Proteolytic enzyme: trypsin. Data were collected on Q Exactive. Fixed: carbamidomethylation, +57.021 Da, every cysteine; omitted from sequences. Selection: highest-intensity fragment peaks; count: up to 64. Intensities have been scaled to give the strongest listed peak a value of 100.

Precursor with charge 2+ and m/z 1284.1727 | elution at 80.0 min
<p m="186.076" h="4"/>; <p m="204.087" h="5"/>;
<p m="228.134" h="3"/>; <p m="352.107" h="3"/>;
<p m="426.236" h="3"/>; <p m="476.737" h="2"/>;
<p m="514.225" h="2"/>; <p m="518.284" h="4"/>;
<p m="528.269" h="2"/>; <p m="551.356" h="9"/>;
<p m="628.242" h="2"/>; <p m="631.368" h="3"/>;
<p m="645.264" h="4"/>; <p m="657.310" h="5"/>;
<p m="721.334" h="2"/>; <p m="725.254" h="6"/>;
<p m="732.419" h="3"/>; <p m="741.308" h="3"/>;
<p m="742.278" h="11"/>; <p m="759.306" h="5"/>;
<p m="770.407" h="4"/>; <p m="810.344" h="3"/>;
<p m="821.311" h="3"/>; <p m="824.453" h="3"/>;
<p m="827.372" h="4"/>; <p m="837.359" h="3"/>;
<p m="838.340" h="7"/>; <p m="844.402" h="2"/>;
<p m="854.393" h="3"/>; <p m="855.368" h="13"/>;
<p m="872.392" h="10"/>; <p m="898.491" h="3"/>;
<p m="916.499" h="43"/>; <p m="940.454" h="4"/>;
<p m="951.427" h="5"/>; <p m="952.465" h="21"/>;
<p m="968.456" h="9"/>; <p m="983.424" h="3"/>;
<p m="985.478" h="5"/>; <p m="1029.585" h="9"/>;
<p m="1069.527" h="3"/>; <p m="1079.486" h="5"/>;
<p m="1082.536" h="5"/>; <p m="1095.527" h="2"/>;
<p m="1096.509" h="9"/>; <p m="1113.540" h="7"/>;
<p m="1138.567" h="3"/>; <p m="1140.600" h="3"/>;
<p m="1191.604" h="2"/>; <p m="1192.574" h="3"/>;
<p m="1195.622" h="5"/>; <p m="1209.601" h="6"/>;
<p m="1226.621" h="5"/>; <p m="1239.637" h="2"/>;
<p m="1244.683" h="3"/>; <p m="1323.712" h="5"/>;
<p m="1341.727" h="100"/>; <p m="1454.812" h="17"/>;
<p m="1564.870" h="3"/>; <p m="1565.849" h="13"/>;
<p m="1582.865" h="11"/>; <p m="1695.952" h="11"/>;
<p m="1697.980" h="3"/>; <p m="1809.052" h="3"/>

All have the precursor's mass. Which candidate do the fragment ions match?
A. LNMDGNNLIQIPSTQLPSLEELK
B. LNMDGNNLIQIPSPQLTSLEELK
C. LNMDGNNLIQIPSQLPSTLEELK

Selected: C, LNMDGNNLIQIPSQLPSTLEELK. Matched b and y ion counts: 15 for A, 15 for B and 18 for C.

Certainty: firm
What each peak is: y(12) = 1341.727 | y(8) = 916.499 | y(13) = 1454.812 | b(8)-NH3 = 855.368 | y(14)-NH3 = 1565.849 | y(15) = 1695.952 | y(14) = 1582.865 | b(7)-NH3 = 742.278 | b(8) = 872.392 | y(9) = 1029.585 | b(9)-NH3 = 968.456 | b(10)-NH3 = 1096.509 | b(10) = 1113.540 | b(11)-NH3 = 1209.601 | b(11) = 1226.621 | b(9) = 985.478 | b(7) = 759.306 | y(12)-H2O = 1323.712 | internal-PSTLEE = 657.310 | y(4) = 518.284 | b(6) = 645.264 | y(5) = 631.368 | b(2) = 228.134 | y(11) = 1244.683 | b(7)-H2O = 741.308 | internal-QIPS = 426.236 | y(16) = 1809.052 | b(8)-H2O = 854.393 | y(6) = 732.419 | y(8)-H2O = 898.491 | y(14)-H2O = 1564.870 | b(10)-H2O = 1095.527 | internal-PSTLE = 528.269 | b(6)-NH3 = 628.242 | a(8) = 844.402